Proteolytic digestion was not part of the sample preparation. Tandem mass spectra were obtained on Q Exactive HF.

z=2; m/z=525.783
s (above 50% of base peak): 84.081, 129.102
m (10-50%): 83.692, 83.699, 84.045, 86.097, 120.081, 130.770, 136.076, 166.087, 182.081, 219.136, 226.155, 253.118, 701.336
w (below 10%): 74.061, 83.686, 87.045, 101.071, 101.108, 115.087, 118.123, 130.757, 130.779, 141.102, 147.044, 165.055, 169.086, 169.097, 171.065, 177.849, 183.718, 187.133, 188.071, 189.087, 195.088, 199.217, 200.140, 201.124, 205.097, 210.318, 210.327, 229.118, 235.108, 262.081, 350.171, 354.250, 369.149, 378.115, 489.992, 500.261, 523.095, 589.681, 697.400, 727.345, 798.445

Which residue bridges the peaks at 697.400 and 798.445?
Observed difference: 101.045. Matching residue: threonine (T). Residue mass: 101.048.

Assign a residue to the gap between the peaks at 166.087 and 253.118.
The distance between the peaks is 87.031, which fits the residue mass of serine (S), 87.032.

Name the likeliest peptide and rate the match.
KPKSQQTSF
Conf.: secure, 99%
Alternative assignments: none close

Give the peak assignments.
74.061 [T immonium], 84.045 [Q-NH3 immonium], 84.081 [K-NH3 immonium], 101.071 [Q immonium], 101.108 [a(1)], 120.081 [F immonium], 166.087 [y(1)], 226.155 [b(2)], 235.108 [y(2)-H2O], 253.118 [y(2)], 354.250 [b(3)], 697.400 [b(6)], 798.445 [b(7)]

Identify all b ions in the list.
b2, b3, b6 and b7.

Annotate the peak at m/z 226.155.
The identity of the m/z 226.155 peak is b(2): the first 2 residues (KP), charge 1+.